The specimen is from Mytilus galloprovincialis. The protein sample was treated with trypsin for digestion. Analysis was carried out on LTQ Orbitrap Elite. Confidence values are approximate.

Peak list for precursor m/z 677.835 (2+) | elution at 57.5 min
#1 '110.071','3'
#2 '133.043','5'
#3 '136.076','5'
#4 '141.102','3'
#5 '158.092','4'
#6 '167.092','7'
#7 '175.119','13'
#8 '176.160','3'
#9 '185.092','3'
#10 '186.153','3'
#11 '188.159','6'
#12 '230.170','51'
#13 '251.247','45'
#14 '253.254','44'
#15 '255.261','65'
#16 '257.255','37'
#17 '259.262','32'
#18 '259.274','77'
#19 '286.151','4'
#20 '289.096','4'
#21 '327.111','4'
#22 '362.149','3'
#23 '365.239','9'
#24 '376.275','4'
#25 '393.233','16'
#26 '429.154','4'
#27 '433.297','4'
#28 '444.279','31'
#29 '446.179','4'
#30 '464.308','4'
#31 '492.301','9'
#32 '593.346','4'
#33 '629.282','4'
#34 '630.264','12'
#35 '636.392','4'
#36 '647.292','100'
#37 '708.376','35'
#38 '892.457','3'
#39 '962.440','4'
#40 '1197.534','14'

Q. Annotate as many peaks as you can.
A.
133.043  imm C(cam)
136.076  imm Y
158.092  y1-NH3
175.119  y1
230.170  whole tag
286.151  y2-NH3
365.239  a1
393.233  b1
446.179  y3-NH3
464.308  a2
492.301  b2
593.346  b3
629.282  y5-H2O
630.264  y5-NH3
647.292  y5
708.376  b4
892.457  b6
962.440  y8

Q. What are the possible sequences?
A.
1. (tmt)-YVTDPSC(cam)QR (99%)

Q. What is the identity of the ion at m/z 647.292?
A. The ion observed at m/z 647.292 is y5. It represents the last 5 residues (PSCQR), charge 1+.

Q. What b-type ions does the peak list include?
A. b1, b2, b3, b4 and b6.

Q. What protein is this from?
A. Uncharacterized protein (MGAL_10B047514, A0A8B6HU39), residues 519 to 527 (other genes whose proteins hold it: 7).

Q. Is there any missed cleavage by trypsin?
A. Zero.